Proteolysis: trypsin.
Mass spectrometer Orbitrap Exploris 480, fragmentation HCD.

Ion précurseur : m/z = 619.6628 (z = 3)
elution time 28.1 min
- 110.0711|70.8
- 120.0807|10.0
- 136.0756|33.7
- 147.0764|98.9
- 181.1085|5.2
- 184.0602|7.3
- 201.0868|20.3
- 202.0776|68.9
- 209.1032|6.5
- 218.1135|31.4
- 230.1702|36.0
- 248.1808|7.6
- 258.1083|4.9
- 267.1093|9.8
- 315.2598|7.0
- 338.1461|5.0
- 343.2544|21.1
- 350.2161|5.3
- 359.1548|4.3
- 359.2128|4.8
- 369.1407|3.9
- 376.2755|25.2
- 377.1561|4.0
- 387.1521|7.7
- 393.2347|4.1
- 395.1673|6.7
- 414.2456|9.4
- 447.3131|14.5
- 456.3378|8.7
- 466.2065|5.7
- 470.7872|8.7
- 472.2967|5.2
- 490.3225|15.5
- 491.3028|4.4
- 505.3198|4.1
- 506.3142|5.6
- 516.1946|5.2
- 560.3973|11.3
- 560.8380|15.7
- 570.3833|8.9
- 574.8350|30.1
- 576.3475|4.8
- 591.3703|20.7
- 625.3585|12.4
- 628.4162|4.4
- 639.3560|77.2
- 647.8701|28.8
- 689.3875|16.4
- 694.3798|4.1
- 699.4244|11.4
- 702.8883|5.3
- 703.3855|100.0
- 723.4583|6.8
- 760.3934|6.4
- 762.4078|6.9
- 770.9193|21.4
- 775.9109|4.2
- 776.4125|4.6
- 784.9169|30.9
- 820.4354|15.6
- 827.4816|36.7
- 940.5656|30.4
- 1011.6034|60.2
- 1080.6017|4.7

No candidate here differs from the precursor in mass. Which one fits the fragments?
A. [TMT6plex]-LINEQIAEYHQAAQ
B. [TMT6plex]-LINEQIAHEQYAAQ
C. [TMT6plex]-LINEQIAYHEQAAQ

The answer is B. The b and y ions that match come to 11 for A, 14 for B and 11 for C.

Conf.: confident
Annotation: immonium H = 110.0711 | immonium Y = 136.0756 | y1+ = 147.0764 | int. AH-CO = 181.1085 | y2-NH3+ = 201.0868 | int. AH = 209.1032 | y2+ = 218.1135 | whole tag = 230.1702 | int. EQ = 258.1083 | int. HE = 267.1093 | a1+ = 315.2598 | int. AHE = 338.1461 | b1+ = 343.2544 | int. HEQ-H2O = 377.1561 | int. HEQ = 395.1673 | b2+ = 456.3378 | int. AHEQ = 466.2065 | b3+ = 570.3833 | b8++ = 574.8350 | b9++ = 639.3560 | b10-H2O++ = 694.3798 | b4+ = 699.4244 | b10++ = 703.3855 | b11-H2O++ = 775.9109 | b11-H2O++ M+1 = 776.4125 | b11++ = 784.9169 | b12++ = 820.4354 | b5+ = 827.4816 | b6+ = 940.5656 | b7+ = 1011.6034